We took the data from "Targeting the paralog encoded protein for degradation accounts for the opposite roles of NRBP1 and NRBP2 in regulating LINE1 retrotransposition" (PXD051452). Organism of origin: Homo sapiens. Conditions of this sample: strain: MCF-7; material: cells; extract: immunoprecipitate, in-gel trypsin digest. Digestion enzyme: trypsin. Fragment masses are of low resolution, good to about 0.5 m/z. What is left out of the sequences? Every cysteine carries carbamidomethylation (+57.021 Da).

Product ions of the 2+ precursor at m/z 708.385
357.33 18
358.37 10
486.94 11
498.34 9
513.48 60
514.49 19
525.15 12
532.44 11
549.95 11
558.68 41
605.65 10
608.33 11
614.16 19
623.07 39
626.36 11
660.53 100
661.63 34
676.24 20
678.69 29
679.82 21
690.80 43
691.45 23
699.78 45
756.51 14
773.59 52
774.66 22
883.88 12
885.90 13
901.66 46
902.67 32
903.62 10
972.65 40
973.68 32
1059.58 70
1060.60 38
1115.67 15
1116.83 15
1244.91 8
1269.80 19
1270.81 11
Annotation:
  357.33 y(3) +PLK
  513.48 y(4) +R
  660.53 y(5) +F
  773.59 y(6) +I
  901.66 y(7) +Q
  972.65 y(8) +A
  486.94 y(8) 2+
  1115.67 y(9) +E[Methyl]
  558.68 y(9) 2+
  1244.91 y(10) +E
  623.07 y(10) 2+
  756.51 b(7)
  1059.58 b(9) +FR
  1269.80 b(11) +PL
  614.16 y(10)-H2O 2+
  498.34 b(5)-NH3
  626.36 b(6)-NH3
  699.78 parent-H2O 2+
  514.49 y(4) M+1
  661.63 y(5) M+1
  774.66 y(6) M+1
  902.67 y(7) M+1
  1060.60 b(9) M+1
  1270.81 b(11) M+1
Ranking:
1) GNEE[Methyl]AQIFRPLK 90%
Modifications: methylation on E4
Chemical formula: C63H102N18O19
Monoisotopic mass: 1414.7569 Da
Explained intensity: 73%
Bonds covered: 9 of 11
Source protein: 116 kDa U5 small nuclear ribonucleoprotein component (EFTUD2, Q15029)
Species: Homo sapiens
Neutral mass: 1414.755 Da
Residues the ladder does not order: G1-N2, P10-L11